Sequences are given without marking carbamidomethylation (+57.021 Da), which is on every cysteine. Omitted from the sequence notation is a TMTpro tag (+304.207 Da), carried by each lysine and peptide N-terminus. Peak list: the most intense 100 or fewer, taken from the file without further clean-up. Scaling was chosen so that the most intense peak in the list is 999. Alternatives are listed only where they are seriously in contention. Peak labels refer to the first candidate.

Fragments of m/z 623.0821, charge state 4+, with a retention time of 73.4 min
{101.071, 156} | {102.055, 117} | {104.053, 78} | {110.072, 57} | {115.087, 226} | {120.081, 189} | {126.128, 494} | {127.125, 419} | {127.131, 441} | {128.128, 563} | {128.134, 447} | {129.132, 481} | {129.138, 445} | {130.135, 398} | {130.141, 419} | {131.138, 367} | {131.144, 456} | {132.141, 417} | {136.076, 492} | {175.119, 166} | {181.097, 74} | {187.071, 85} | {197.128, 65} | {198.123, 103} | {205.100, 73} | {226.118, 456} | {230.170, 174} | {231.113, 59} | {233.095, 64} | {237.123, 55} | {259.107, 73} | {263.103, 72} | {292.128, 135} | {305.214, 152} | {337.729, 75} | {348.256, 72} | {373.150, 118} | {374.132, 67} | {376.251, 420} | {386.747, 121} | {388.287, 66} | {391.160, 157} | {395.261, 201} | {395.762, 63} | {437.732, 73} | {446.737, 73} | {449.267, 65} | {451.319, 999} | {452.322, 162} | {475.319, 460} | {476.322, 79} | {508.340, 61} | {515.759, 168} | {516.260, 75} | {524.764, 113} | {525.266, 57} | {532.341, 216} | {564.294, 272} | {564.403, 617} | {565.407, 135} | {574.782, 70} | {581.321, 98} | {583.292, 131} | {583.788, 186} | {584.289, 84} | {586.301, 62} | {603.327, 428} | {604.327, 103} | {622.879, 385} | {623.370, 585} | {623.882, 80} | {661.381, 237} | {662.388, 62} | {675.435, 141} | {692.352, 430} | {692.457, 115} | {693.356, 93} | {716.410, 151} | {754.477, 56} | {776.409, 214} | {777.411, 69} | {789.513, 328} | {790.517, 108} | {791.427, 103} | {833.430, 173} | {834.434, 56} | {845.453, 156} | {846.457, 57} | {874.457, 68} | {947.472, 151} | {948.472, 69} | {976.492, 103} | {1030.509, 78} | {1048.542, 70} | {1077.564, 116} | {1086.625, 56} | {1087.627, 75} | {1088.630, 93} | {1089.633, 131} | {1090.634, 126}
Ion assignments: y1 451.319, y2 564.403, tag reporter 128.128, tag reporter 126.128, immonium Y 136.076, tag reporter 129.132, b2 475.319, tag reporter 131.144, internal PQ 226.118, tag reporter 128.134, tag reporter 129.138, tag reporter 127.131, b1 376.251, tag reporter 127.125, tag reporter 130.141, tag reporter 132.141, tag reporter 130.135, tag reporter 131.138, y4 789.513, b4 661.381, b3 532.341, b5 776.409, y4 2+ 395.261, immonium F 120.081, b6 833.430, y1 isotope 452.322, internal QFD 391.160, immonium Q 101.071, cleaved tag 305.214, b7 947.472, y3-NH3 675.435, internal YQ 292.128, y2 isotope 565.407, y4-NH3 2+ 386.747, immonium E 102.055, y3 692.457, y4 isotope 790.517, internal PQ-CO 198.123, internal GE 187.071, b2 isotope 476.322, b8-H2O 1030.509, a1 348.256, internal FD 263.103, b7 isotope 948.472, b5 isotope 777.411, internal VP 197.128, y4 2+ isotope 395.762, b4 isotope 662.388, b6 isotope 834.434
Putative IDs:
1. AVGEDGNTYQFDVPQIK (very strong)
Mods: only the fixed ones
Chemical formula: C99[13C]14H175N23[15N]4O35
Calculated mass: 2488.3095 Da
Share of listed intensity explained: 67%
Backbone bonds with an ion: 11 of 16
Residues whose order the peaks leave open: T8-V13

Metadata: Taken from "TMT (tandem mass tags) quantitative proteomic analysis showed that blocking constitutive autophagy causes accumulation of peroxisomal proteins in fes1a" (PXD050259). The sample originates from Arabidopsis thaliana. Sample conditions: material: seedlings; medium: MS solid medium. The digestion used trypsin. Acquisition: HCD on Q Exactive HF.